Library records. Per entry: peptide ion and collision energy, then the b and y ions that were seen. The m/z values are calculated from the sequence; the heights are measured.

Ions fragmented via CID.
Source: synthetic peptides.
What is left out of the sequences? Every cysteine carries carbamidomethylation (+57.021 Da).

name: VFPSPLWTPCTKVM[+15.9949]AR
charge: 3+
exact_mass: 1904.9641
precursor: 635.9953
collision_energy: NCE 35
mz: [246.156,246.634,247.144,344.197,361.205,393.191,431.229,441.220,489.747,528.282,540.270,620.355,641.366,689.852,707.863,721.403,738.379,757.397,781.895,827.445,830.421,830.915,866.433,881.433,903.955,928.493,978.486,1025.546,1079.534,1185.576,1414.719]
intensity: [1,1,6,1,1,1,1,1,1,1,1,1,1,1,1,1,9,1,2,1,100,100,1,1,1,1,1,1,1,1,1]
label: ["y2","y4++","b2","b3","y6++","y3","b4","y7++","y8++","b5","y9++","y5","b6","y11++","b12++","y6","y12++","b13++","y13++","b7","y14++","b14++","b15++","y7","y15++","b8","y8","b9","y9","b10","b12"]

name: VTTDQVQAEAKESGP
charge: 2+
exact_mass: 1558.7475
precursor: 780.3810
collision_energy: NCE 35
mz: [260.124,302.171,359.174,389.167,417.198,508.256,517.262,545.257,572.286,586.301,588.299,629.799,644.325,650.823,680.323,694.339,717.341,722.849,730.847,772.384,788.378,843.421,916.437,972.463,1015.505,1043.500,1143.564,1171.595,1258.591,1300.638,1359.639,1387.670,1444.691,1460.686]
intensity: [10,1,1,10,10,1,98,24,9,2,100,4,50,13,41,51,70,71,14,15,50,41,84,49,41,66,18,23,11,64,7,65,37,1]
label: ["y3","b3","y7++","y4","b4","y10++","y5","b5","y11++","b11++","y6","y12++","b6","b12++","y13++","b13++","y7","b14++","y14++","b7","y8","b8","y9","b9","y10","b10","y11","b11","y12","b12","y13","b13","b14","y14"]

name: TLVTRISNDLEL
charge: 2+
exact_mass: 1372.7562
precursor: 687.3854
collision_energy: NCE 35
mz: [215.139,261.145,314.207,374.229,386.240,415.255,443.261,480.261,489.255,500.775,530.785,557.317,571.356,580.320,603.298,621.838,684.440,690.330,771.472,803.415,885.515,959.516,1000.542,1060.563,1113.626,1159.632,1242.669,1272.716]
intensity: [3,4,2,2,1,1,1,1,4,5,1,8,16,5,7,100,1,1,13,5,16,2,10,6,30,5,4,1]
label: ["b2","y2","b3","y3","b7++","b4","b8++","y8++","y4","b9++","y9++","b10++","b5","y10++","y5","b11++","b6","y6","b7","y7","b8","y8","b9","y9","b10","y10","b11","y11"]

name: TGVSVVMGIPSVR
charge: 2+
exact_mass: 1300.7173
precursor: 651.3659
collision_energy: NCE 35
mz: [258.145,274.187,314.692,345.177,361.219,380.213,429.747,444.245,458.272,479.281,522.797,543.314,571.356,572.331,600.842,628.378,674.354,731.376,759.418,844.460,858.487,941.512,957.555,1028.544,1044.587,1127.613,1143.655,1200.677]
intensity: [1,1,1,1,1,1,1,7,100,1,1,11,17,4,1,58,10,7,38,56,42,2,5,1,8,2,1,1]
label: ["b3","y2","y6++","b4","y3","y7++","y8++","b5","y4","y9++","y10++","b6","y5","y11++","y12++","y6","b7","b8","y7","b9","y8","b10","y9","b11","y10","b12","y11","y12"]